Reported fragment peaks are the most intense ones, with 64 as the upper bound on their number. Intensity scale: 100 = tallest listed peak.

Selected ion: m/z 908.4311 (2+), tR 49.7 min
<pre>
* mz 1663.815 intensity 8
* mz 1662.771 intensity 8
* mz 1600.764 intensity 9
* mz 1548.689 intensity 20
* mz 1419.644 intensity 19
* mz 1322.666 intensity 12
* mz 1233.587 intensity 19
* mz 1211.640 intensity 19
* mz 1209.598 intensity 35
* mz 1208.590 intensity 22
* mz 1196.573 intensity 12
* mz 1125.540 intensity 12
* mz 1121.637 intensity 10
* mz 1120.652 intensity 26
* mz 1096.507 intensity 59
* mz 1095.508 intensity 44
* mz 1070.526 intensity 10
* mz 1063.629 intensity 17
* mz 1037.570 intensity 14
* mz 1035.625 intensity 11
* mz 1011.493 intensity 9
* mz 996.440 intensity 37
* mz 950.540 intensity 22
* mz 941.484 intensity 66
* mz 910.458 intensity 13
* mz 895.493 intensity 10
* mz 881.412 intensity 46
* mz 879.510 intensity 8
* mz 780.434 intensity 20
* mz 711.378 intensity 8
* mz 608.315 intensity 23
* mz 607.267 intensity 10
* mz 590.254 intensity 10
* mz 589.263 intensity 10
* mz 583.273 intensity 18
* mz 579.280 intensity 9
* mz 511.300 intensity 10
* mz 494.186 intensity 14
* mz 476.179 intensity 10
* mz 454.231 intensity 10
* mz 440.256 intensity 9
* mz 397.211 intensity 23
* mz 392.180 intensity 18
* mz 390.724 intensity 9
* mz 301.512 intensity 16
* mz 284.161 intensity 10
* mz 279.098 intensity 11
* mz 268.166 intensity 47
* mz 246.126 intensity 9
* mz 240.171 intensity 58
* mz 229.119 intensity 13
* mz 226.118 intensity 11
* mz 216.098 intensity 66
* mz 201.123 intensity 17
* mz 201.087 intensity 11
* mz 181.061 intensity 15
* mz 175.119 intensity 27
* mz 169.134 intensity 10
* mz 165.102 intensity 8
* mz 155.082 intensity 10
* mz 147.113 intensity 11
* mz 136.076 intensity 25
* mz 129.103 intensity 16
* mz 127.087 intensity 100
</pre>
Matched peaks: 175.12 is y1 +R; 941.48 is y8; 1070.53 is y9 +E; 1233.59 is y10 +Y; 1419.64 is y12 +GE; 1548.69 is y13 +E; 155.08 is b1 +[Carbamidomethyl]-P; 268.17 is b2 +L; 397.21 is b3 +E; 454.23 is b4 +G; 583.27 is b5 +E; 127.09 is a1; 240.17 is a2; 136.08 is imm Y
Peptide candidates:
* [Carbamidomethyl]-PLEGEYEPSPEAWVR - highly likely
Error: +0.1 ppm; Matched intensity: 35%; Cleavages seen: 8 of 14; Neutral mass: 1814.848 Da

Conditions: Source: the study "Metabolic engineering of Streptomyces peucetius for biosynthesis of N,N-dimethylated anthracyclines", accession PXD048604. Taxonomy: Streptomyces peucetius subsp. caesius. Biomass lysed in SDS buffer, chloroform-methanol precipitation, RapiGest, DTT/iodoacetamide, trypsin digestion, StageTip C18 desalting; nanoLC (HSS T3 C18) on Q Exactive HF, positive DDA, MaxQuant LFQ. The protease here was trypsin. Instrument and fragmentation method: Q Exactive HF, HCD.